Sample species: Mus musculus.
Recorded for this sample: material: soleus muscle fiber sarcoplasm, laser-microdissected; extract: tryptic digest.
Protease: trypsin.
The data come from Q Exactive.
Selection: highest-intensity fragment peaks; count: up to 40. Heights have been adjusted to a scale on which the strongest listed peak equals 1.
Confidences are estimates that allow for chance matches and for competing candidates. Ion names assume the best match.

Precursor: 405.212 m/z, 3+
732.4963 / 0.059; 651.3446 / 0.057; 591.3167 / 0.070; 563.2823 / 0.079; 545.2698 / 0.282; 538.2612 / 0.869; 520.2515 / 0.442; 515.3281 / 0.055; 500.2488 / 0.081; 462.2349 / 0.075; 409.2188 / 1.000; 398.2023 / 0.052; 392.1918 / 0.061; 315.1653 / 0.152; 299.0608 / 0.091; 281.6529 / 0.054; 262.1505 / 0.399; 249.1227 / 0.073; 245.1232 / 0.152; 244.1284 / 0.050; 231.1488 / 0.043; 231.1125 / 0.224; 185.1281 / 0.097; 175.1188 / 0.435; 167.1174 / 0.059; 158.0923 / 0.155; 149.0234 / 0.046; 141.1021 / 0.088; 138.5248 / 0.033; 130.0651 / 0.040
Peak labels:
ion	m/z
y1+	175.1188
y2+	262.1505
y3+	409.2188
y4+	538.2612
y5+	651.3446
b2+	315.1653
b3+	462.2349
b4+	563.2823
y1-NH3+	158.0923
y2-NH3+	245.1232
y3-NH3+	392.1918
y4-H2O+	520.2515
b4-H2O+	545.2698
FT-H2O internal	231.1125
FT internal	249.1227
Best hit: [+57.0215]-KEFTLEFSR
Confidence: 0.75
Precursor neutral mass: 1212.614 Da